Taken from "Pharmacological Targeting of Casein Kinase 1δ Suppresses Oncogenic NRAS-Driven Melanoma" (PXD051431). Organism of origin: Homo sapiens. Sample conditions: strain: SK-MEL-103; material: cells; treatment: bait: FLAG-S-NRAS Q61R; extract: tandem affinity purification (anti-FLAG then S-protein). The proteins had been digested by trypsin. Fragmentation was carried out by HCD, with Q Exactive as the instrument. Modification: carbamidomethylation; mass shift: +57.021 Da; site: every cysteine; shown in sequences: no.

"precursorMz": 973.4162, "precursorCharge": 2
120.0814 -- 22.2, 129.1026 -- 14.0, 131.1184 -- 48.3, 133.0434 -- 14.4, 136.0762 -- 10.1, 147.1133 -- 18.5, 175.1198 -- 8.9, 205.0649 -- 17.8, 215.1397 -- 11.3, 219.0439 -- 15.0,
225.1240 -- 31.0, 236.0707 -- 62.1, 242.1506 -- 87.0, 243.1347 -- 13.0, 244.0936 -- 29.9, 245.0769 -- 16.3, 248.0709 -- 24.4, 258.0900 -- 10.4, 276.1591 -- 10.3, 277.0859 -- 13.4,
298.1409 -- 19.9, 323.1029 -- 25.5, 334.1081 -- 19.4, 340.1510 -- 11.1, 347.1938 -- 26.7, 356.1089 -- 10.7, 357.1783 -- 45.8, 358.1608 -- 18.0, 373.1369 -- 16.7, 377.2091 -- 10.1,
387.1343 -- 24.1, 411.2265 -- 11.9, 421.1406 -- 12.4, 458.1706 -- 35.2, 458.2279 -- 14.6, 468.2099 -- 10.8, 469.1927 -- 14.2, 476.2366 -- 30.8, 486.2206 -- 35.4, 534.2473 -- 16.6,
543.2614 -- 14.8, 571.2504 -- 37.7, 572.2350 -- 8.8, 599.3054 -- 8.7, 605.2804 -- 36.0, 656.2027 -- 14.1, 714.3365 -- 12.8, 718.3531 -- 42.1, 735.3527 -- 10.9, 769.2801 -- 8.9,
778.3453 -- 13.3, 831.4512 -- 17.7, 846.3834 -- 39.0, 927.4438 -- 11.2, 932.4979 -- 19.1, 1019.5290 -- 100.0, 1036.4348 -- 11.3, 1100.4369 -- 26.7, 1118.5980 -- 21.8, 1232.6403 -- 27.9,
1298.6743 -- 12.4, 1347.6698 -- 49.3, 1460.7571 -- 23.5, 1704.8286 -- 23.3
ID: CPEALFQPSFLGM(ox)ESCG 0.99
Molecular formula: C83H124N20O28S3; Calculated monoisotopic mass: 1944.8056 Da; Precursor error: +6.3 ppm; Share of listed intensity explained: 28%; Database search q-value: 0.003; Measured neutral mass: 1944.818 Da; Termini: one end was not made by the enzyme; Order taken from the database: C1-P2, F6-Q7, P8-F10, G12-E14, C16-G17
Annotated peaks:
120.0814 -- 22.2 imm F, 129.1026 -- 14.0 ?, 131.1184 -- 48.3 ?, 133.0434 -- 14.4 a(1), 136.0762 -- 10.1 ?, 147.1133 -- 18.5 ?, 175.1198 -- 8.9 ?, 205.0649 -- 17.8 ?, 215.1397 -- 11.3 ?, 219.0439 -- 15.0 ?,
225.1240 -- 31.0 ?, 236.0707 -- 62.1 y(2), 242.1506 -- 87.0 ?, 243.1347 -- 13.0 ?, 244.0936 -- 29.9 ?, 245.0769 -- 16.3 ?, 248.0709 -- 24.4 ?, 258.0900 -- 10.4 b(2), 276.1591 -- 10.3 ?, 277.0859 -- 13.4 ?,
298.1409 -- 19.9 internal PEA, 323.1029 -- 25.5 y(3), 334.1081 -- 19.4 internal GM(ox)E, 340.1510 -- 11.1 ?, 347.1938 -- 26.7 ?, 356.1089 -- 10.7 ?, 357.1783 -- 45.8 ?, 358.1608 -- 18.0 ?, 373.1369 -- 16.7 ?, 377.2091 -- 10.1 ?,
387.1343 -- 24.1 b(3), 411.2265 -- 11.9 internal PEAL, 421.1406 -- 12.4 internal GM(ox)ES, 458.1706 -- 35.2 b(4), 458.2279 -- 14.6 ?, 468.2099 -- 10.8 ?, 469.1927 -- 14.2 ?, 476.2366 -- 30.8 ?, 486.2206 -- 35.4 ?, 534.2473 -- 16.6 ?,
543.2614 -- 14.8 a(5), 571.2504 -- 37.7 b(5), 572.2350 -- 8.8 ?, 599.3054 -- 8.7 ?, 605.2804 -- 36.0 ?, 656.2027 -- 14.1 y(6), 714.3365 -- 12.8 ?, 718.3531 -- 42.1 ?, 735.3527 -- 10.9 ?, 769.2801 -- 8.9 y(7),
778.3453 -- 13.3 ?, 831.4512 -- 17.7 ?, 846.3834 -- 39.0 b(7), 927.4438 -- 11.2 ?, 932.4979 -- 19.1 ?, 1019.5290 -- 100.0 ?, 1036.4348 -- 11.3 y(10)-64, 1100.4369 -- 26.7 y(10), 1118.5980 -- 21.8 ?, 1232.6403 -- 27.9 ?,
1298.6743 -- 12.4 ?, 1347.6698 -- 49.3 ?, 1460.7571 -- 23.5 ?, 1704.8286 -- 23.3 ?